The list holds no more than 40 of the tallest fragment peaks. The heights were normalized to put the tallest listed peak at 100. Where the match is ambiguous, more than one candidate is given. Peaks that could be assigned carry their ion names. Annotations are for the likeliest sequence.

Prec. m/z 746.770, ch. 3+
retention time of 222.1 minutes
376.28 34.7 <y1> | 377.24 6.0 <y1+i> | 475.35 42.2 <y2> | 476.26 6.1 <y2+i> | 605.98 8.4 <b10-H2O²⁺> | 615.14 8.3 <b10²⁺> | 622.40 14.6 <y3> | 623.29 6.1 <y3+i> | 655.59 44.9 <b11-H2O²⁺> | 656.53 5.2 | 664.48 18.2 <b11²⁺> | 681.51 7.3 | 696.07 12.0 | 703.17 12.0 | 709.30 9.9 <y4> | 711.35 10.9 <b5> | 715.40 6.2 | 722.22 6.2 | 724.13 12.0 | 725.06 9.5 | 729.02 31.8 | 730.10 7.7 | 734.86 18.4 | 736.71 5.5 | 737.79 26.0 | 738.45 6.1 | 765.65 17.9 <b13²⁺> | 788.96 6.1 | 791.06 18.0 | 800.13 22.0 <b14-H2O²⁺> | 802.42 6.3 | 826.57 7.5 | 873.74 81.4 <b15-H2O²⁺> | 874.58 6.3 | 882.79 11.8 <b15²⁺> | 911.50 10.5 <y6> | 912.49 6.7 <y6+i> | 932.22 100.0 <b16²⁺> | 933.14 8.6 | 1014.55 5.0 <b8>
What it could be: {"(tmt)-VAVVITSDITVDSSFVK(tmt)": "90%"}
Modifications: a TMT 6/10/11-plex tag on the N-terminus and a TMT 6/10/11-plex tag on K17 | Formula: C96[13C]8H174N20[15N]2O31 | Theoretical neutral mass: 2237.2924 Da | Bond coverage: 8 of 16 | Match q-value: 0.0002 | Protein match: Microsomal triglyceride transfer protein large subunit (Mttp, D4A1W8) | Protein's organism: Rattus norvegicus | Precursor neutral mass: 2237.288 Da | Order not fixed by the main ion series: V1-I5, T6-D8, I9-T10, D12-S13

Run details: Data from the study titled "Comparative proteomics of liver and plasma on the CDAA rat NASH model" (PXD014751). Source organism: Rattus norvegicus. Recorded for this sample: strain: Han Wistar (RjHan:WI); time: 12 weeks on diet; diet: CDAA and CSAA animals mixed in one TMT plex. The proteins had been digested by trypsin. Note that the data were acquired on Orbitrap Fusion Lumos with CID fragmentation. MS2 resolution: low (0.5 m/z tolerance).